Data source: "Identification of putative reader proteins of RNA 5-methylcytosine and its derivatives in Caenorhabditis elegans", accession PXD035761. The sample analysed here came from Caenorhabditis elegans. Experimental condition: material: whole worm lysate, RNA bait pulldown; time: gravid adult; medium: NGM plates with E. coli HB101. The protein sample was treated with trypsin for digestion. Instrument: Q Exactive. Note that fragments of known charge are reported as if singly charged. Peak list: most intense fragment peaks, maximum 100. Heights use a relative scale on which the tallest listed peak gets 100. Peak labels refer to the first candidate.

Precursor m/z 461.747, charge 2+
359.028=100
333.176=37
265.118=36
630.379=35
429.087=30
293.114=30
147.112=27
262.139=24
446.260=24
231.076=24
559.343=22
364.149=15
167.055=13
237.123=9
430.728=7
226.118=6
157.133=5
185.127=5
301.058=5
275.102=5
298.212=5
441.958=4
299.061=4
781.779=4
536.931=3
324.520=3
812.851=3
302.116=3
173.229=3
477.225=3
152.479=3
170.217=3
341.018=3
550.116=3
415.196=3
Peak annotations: [(147.11, "y1"), (157.13, "int AI-CO"), (185.13, "int AI"), (262.14, "y2"), (265.12, "a2"), (275.10, "b2-H2O"), (293.11, "b2"), (298.21, "int AII"), (333.18, "y3"), (364.15, "b3"), (446.26, "y4"), (559.34, "y5"), (630.38, "y6")]
Leading candidate: (fo)-TYAIIADK
Probability: 0.70
Also possible: T(fo)YAIIADK 0.20
The site of the modification is ambiguous.
Organism: Caenorhabditis elegans; Neutral mass: 921.479 Da